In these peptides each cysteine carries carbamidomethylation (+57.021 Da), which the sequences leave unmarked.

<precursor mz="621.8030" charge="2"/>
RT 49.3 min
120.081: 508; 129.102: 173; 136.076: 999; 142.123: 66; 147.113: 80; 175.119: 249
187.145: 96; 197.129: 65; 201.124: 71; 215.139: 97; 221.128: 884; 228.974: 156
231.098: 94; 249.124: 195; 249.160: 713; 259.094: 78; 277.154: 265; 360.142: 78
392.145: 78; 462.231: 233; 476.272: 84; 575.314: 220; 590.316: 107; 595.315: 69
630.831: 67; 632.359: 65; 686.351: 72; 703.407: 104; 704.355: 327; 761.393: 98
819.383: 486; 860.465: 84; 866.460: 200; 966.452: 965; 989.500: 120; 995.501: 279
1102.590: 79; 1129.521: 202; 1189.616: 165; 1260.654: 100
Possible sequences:
- LYFDEISAER	high
Molecular formula: C56H83N13O19
Calculated monoisotopic mass: 1241.5928 Da
Precursor mass error: -1.1 ppm
Matched intensity: 59%
Bond coverage: 7 of 9
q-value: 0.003
Neutral mass: 1241.591 Da
Order taken from the database: S7-E9
Explained peaks:
imm(F): 120.08
imm(Y): 136.08
y_1: 175.12
internal-IS: 201.12
a_2: 249.16
b_2: 277.15
internal-FDE: 392.15
y_4: 462.23
y_5: 575.31
y_6-H2O: 686.35
y_6: 704.36
y_7: 819.38
y_8: 966.45
y_9: 1129.52

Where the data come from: Recorded for this sample: organism: Metallosphaera javensis and Candidatus Micrarchaeota ARM-1; material: whole cells; treatment: co-culture with symbiont ARM-1. Digested with trypsin. Peptides were fragmented with HCD and the spectra were recorded on Orbitrap Exploris 480.